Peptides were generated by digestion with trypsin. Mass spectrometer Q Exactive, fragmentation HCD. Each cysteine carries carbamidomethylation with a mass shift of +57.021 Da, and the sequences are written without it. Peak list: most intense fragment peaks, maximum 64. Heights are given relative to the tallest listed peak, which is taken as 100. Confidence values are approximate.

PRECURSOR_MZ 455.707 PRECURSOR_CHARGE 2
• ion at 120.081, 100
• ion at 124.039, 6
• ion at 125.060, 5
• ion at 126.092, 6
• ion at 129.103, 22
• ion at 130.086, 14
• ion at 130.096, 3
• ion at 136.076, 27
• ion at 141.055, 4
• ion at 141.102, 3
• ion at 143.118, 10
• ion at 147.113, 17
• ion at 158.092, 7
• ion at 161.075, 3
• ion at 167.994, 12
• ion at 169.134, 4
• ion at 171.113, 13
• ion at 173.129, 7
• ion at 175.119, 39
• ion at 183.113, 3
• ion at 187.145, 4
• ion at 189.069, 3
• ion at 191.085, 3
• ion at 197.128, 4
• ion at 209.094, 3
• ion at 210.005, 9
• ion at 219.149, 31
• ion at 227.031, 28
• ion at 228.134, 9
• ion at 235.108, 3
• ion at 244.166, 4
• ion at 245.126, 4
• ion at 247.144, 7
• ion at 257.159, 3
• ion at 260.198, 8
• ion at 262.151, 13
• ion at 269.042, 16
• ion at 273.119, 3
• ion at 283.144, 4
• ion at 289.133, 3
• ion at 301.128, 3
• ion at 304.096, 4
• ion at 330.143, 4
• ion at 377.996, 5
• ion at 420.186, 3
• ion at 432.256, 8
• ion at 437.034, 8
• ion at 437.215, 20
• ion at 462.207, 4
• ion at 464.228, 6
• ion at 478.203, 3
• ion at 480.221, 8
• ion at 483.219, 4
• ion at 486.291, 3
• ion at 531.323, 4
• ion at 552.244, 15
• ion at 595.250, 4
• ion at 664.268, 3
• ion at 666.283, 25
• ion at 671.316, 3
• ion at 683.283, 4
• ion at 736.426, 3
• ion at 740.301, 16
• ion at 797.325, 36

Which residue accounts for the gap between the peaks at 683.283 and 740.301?
The step is 57.018; glycine (G) has residue mass 57.021 and matches it.

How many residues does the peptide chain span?
Residues: 8.

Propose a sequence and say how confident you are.
LGGMDFDR
Estimated probability: 99%

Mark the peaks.
175.12 is y1, 437.22 is y3, 552.24 is y4, 683.28 is y5, 740.30 is y6, 797.33 is y7, 171.11 is b2, 228.13 is b3, 158.09 is y1-NH3, 273.12 is y2-NH3, 420.19 is y3-NH3, 143.12 is a2, 161.08 is internal GM-CO, 189.07 is internal GM, 304.10 is internal GMD, 120.08 is immonium F

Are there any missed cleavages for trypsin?
Count: 0.

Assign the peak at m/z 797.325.
The annotation at m/z 797.325 is y7, which stands for the last 7 residues (GGMDFDR), charge 1+.

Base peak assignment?
m/z 120.081 is assigned as immonium F, that is, the immonium ion of phenylalanine.